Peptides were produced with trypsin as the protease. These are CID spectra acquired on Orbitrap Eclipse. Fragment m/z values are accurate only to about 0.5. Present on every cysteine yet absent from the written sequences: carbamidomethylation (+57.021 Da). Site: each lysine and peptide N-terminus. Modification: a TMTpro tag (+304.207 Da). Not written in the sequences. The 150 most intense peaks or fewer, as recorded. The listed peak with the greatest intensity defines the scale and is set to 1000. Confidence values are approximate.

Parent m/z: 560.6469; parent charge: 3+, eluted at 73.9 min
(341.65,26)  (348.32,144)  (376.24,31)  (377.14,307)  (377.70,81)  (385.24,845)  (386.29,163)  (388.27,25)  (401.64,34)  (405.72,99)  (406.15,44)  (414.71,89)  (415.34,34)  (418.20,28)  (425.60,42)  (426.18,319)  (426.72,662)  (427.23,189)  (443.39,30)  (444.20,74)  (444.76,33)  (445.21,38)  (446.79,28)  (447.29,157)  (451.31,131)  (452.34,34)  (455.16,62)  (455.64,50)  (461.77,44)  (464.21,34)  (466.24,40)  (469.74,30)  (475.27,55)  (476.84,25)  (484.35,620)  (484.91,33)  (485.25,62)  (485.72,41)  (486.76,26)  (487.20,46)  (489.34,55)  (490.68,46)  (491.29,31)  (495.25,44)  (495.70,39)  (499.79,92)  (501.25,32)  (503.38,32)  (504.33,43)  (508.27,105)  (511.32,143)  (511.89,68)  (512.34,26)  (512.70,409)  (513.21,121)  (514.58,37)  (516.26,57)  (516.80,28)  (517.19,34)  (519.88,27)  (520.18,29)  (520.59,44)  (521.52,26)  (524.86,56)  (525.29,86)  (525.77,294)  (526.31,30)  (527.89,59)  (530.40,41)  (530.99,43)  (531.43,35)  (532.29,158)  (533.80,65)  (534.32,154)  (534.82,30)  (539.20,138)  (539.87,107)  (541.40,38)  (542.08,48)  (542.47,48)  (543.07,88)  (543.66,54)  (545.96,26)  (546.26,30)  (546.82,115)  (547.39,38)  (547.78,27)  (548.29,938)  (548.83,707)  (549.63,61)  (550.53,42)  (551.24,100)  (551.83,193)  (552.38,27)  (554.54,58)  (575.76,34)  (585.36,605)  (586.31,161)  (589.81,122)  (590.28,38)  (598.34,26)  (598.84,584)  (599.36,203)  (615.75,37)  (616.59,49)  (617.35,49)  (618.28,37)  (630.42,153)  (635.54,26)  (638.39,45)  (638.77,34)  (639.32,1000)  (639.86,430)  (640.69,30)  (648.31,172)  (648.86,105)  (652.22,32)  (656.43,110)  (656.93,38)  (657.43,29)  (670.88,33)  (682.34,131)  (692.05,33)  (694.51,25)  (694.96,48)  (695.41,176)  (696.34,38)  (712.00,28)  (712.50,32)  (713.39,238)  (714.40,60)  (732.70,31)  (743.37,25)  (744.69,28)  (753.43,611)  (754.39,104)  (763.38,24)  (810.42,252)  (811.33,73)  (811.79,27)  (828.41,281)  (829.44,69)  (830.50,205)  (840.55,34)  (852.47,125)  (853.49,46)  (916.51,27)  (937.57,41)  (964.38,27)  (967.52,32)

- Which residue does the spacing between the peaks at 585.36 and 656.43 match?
  Spacing 71.07 -> alanine (A), residue mass 71.04.

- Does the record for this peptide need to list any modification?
  Nope.

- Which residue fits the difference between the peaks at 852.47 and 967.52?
  The gap comes to 115.05. The residue that fits is aspartate (D), residue mass 115.03.

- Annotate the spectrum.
  385.24 -> y3, 386.29 -> y3 iso1, 414.71 -> y8++, 484.35 -> y4, 499.79 -> y10++, 512.70 -> b7++, 525.29 -> a2, 548.29 -> b8++, 585.36 -> y5, 586.31 -> y5 iso1, 589.81 -> b9-H2O++, 598.84 -> b9++, 639.32 -> b10-H2O++ or y6-NH3, 648.31 -> b10++, 656.43 -> y6, 682.34 -> b3, 713.39 -> y7, 714.40 -> y7 iso1, 753.43 -> b4 or b12++, 828.41 -> y8, 829.44 -> y8 iso1, 852.47 -> b5, 853.49 -> b5 iso1, 967.52 -> b6

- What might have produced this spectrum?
  FTEAVDGATVPLR
Confidence: confident
Next best: none

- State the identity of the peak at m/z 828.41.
  Peak m/z 828.41 -> y8: the last 8 residues (DGATVPLR), charge 1+.

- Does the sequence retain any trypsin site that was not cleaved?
  It has none.

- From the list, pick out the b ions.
  b3, b5, b6, b7, b8, b9 and b10.

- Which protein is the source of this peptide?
  Chaperone protein DnaJ (dnaJ, A0A291QCA4), residues 158 to 170.